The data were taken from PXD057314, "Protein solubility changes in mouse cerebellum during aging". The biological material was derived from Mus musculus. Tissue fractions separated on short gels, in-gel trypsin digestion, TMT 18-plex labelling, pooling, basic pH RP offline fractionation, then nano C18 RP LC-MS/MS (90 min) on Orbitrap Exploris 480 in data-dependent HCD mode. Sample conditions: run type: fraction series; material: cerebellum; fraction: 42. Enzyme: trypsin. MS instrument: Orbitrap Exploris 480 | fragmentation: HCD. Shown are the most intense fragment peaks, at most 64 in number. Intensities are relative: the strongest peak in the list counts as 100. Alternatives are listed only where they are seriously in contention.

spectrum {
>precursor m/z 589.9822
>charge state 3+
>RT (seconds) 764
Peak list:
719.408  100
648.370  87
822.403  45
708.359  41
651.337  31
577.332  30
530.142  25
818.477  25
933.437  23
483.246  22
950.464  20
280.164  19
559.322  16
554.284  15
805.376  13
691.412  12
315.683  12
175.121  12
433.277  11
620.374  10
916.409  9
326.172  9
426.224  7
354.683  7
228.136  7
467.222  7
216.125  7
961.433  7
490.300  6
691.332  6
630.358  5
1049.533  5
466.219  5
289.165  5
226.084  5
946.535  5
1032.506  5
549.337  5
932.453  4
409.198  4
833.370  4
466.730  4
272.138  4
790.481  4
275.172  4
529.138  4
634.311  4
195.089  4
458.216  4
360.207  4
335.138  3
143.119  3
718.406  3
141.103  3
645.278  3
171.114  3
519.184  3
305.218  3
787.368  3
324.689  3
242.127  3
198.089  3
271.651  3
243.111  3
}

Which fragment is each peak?
y1 +R 175.121, y2 +N 289.165, y3 +H 426.224, y4 +G 483.246, y4 2+ 242.127, y5 +A 554.284, y6 +P 651.337, y6 2+ 326.172, y7 +G 708.359, y7 2+ 354.683, y8 +N 822.403, y9 +Q 950.464, y10 +V 1049.533, b1 +(tmtpro)-Q 433.277, b2 +G 490.300, b3 +S 577.332, b4 +A 648.370, b5 +A 719.408, b6 +V 818.477, b7 +Q 946.535, y2-NH3 272.138, y3-NH3 409.198, y4-NH3 466.219, y6-NH3 634.311, y7-NH3 691.332, y8-NH3 805.376, y9-NH3 933.437, y9-NH3 2+ 467.222, y10-NH3 1032.506, b3-H2O 559.322, b4-H2O 630.358, a3 549.337, a4 620.374, a5 691.412, a6 790.481, int(AV-CO) 143.119, int(AV) 171.114, int(GH) 195.089, int(VQ) 228.136, int(QN) 243.111, whole tag 305.218

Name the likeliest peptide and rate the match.
(tmtpro)-QGSAAVQNGPAGHNR
Est. probability: 0.99